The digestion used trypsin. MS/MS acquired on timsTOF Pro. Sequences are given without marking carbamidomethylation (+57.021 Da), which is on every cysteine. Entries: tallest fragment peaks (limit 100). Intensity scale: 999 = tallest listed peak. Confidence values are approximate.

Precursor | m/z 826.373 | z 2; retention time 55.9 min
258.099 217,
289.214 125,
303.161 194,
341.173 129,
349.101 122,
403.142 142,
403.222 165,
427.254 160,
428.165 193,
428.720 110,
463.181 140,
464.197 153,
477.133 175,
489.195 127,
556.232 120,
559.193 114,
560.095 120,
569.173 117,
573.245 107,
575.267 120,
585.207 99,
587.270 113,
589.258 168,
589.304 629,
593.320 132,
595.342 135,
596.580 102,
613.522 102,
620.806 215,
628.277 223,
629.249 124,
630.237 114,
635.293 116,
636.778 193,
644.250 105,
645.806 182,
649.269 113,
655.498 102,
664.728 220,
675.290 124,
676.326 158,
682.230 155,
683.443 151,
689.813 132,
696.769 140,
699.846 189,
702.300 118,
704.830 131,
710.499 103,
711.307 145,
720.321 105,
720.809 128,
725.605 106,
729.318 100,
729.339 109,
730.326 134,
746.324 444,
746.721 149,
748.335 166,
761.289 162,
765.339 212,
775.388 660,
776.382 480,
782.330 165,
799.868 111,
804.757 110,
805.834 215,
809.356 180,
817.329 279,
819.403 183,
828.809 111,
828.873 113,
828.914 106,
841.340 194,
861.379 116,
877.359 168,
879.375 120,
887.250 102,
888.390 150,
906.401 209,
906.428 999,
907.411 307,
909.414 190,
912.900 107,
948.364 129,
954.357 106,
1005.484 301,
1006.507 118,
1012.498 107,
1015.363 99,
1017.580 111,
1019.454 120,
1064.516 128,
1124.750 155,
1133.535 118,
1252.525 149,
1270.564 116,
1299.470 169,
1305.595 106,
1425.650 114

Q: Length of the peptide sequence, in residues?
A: Peptide length = 14 residues.

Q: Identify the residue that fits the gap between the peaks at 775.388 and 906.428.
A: The spacing of 131.040 matches methionine (M), whose residue mass is 131.040.

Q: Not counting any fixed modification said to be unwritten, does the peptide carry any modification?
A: None.

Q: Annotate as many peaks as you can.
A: 403.222 y3+, 589.304 y4+, 775.388 y5+, 906.428 y6+, 1005.484 y7+, 1133.535 y8+, 1305.595 y10+, 746.324 b8+, 877.359 b9+, 587.270 y9-NH3++, 629.249 b7-H2O+, 630.237 b7-NH3+

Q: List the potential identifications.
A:
1) SASTDGQVMWWDIR	0.99